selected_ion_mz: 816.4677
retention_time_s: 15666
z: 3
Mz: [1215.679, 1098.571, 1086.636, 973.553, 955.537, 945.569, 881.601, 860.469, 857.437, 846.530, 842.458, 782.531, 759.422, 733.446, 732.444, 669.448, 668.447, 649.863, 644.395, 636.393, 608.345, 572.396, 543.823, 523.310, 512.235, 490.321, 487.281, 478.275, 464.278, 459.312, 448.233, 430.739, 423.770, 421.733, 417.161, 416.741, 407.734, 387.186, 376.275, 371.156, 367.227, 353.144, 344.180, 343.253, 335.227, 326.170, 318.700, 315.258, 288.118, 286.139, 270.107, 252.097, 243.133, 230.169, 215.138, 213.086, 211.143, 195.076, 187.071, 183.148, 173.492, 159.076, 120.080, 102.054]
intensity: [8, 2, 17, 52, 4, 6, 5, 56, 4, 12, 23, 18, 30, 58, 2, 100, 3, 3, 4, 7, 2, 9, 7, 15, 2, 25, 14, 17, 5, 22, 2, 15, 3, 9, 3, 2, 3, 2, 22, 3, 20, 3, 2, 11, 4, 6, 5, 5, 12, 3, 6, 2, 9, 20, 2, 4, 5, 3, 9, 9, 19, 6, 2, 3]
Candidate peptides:
#1 (+229.16)-IFPGDTILETGEVIPLM(+15.99)K(+229.16) (confidence 0.99)
Intensity explained: 83%
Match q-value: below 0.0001
Peak annotations:
102.05,immonium E
120.08,immonium F
159.08,TG internal
183.15,IP-CO internal
187.07,GE internal
211.14,IP internal
215.14,TI internal
230.17,cleaved tag
243.13,LE internal
270.11,PGD internal
286.14,GEV internal
288.12,ETG internal
315.26,a1+
318.70,y3++
326.17,LET-H2O internal
335.23,y4-CH4SO++
343.25,b1+
344.18,LET internal
367.23,y4++
371.16,PGDT internal
376.28,y1+
387.19,GDTI internal
417.16,ETGE internal
423.77,y5++
459.31,y2-CH4SO+
490.32,b2+
523.31,y2+
572.40,y3-CH4SO+
608.35,y9-NH3++
636.39,y3+
644.40,b4+
669.45,y4-CH4SO+
733.45,y4+
759.42,b5+
782.53,y5-CH4SO+
842.46,b6-H2O+
846.53,y5+
860.47,b6+
881.60,y6-CH4SO+
955.54,b7-H2O+
973.55,b7+
1086.64,b8+
1215.68,b9+

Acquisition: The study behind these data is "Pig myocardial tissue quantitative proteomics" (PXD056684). Organism(s): Sus scrofa domesticus. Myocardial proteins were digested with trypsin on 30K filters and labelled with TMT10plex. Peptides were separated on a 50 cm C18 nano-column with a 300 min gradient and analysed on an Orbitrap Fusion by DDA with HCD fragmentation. Sample details: strain: Large White; material: myocardial tissue. Proteolysis: trypsin. Acquired on Orbitrap Fusion with HCD.